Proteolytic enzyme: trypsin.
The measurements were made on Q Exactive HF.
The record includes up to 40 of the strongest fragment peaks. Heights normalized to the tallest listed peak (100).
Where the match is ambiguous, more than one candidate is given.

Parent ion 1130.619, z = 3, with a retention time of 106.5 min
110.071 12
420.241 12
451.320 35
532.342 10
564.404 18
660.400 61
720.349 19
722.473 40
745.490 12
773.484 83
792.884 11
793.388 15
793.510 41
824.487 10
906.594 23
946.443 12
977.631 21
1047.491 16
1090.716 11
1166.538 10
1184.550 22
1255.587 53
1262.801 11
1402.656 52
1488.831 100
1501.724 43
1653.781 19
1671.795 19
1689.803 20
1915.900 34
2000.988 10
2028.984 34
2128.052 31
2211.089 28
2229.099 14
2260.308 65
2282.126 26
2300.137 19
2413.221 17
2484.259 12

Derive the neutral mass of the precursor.
It is 3388.835 Da, since (m/z − 1.00728) × 3 gives that value.

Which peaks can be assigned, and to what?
{"451.32": "y1", "564.40": "y2", "722.47": "y4", "793.51": "y5", "906.59": "y6", "977.63": "y7", "1090.72": "y8", "1262.80": "y10", "420.24": "b1", "720.35": "b4", "946.44": "b6", "1047.49": "b7", "1184.55": "b8", "1255.59": "b9", "1402.66": "b10", "1501.72": "b11", "1689.80": "b13", "1915.90": "b15", "2028.98": "b16", "2128.05": "b17", "2229.10": "b18", "2300.14": "b19", "2413.22": "b20", "2484.26": "b21", "1166.54": "b8-18", "792.88": "b12-18(2+)", "1671.80": "b13-18", "2211.09": "b18-18", "2282.13": "b19-18", "2000.99": "a16", "110.07": "Imm-H", "793.39": "b12-18(2+) 13C"}

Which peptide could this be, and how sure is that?
(tmtpro)-N(deam)DANPETHAFVTSPEIVTALAIAGTLK(tmtpro) (prob. 98%)